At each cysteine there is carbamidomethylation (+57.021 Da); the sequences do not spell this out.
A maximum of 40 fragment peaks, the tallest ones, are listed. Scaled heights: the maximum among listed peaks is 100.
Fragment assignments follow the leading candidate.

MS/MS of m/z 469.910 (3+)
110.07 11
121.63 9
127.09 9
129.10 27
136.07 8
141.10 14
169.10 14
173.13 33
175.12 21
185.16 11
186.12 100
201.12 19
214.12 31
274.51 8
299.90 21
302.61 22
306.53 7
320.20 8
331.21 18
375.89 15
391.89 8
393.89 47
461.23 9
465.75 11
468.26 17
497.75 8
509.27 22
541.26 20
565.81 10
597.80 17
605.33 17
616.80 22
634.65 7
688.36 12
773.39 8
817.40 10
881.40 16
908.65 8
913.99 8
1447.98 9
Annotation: 175.12 is y1 | 331.21 is y3 | 468.26 is y4 | 605.33 is y5 | 881.40 is y7 | 497.75 is y8 2+ | 541.26 is y9 2+ | 597.80 is y10 2+ | 214.12 is b2 | 688.36 is y6-CH4SO | 817.40 is y7-CH4SO | 465.75 is y8-CH4SO 2+ | 509.27 is y9-CH4SO 2+ | 565.81 is y10-CH4SO 2+ | 186.12 is a2 | 110.07 is immonium H
Assignment: NVISIEM(ox)HHGVR
Estimated confidence: secure
PTMs: oxidation on M7
Formula: C59H98N20O18S
Calculated mass: 1406.7089 Da
From protein: Large ribosomal subunit protein uL6 alpha-beta domain-containing protein (ASPBRDRAFT_41871, A0A1L9UQW2)
Protein positions: 51-62
Species: Aspergillus brasiliensis
Neutral mass: 1406.708 Da
Order not fixed by the main ion series: N1-V2, E6-M7, G10-V11

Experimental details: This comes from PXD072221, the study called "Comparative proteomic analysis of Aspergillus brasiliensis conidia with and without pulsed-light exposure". The sample was prepared from Aspergillus brasiliensis CBS 101740. The enzyme used for digestion was trypsin. Data were collected on Q Exactive HF.